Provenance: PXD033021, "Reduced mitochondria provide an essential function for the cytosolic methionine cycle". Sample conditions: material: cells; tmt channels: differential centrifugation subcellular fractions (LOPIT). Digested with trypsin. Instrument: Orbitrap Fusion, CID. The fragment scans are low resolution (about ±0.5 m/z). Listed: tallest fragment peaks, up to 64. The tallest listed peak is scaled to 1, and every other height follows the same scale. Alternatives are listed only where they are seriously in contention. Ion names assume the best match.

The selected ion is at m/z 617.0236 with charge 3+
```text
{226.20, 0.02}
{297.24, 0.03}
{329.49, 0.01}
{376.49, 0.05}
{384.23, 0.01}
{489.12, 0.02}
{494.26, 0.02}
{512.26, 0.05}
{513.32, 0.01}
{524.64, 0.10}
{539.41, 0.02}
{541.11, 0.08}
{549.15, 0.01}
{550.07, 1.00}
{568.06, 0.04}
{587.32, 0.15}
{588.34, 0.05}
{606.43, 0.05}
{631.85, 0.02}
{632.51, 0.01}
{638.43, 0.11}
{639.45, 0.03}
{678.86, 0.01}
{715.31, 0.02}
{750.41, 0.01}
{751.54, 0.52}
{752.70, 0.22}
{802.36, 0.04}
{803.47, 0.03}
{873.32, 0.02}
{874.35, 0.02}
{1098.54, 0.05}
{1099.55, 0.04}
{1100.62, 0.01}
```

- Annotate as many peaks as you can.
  {"y4": 587.32, "y5 +Q": 715.31, "y6 +S": 802.36, "y9 +PQA": 1098.54, "y9++": 550.07, "y10++ +I": 606.43, "b3 +[TMT6plex]-VPI": 539.41, "b4 +V": 638.43, "b5 +I": 751.54, "b8++ +PQA": 524.64, "b9++ +S": 568.06, "y4 isotope": 588.34, "b4 isotope": 639.45, "b5 isotope": 752.70, "y6 isotope": 803.47, "y9 isotope": 1099.55}

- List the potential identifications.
  [TMT6plex]-VPIVIPQASQPWER
Confidence: 99%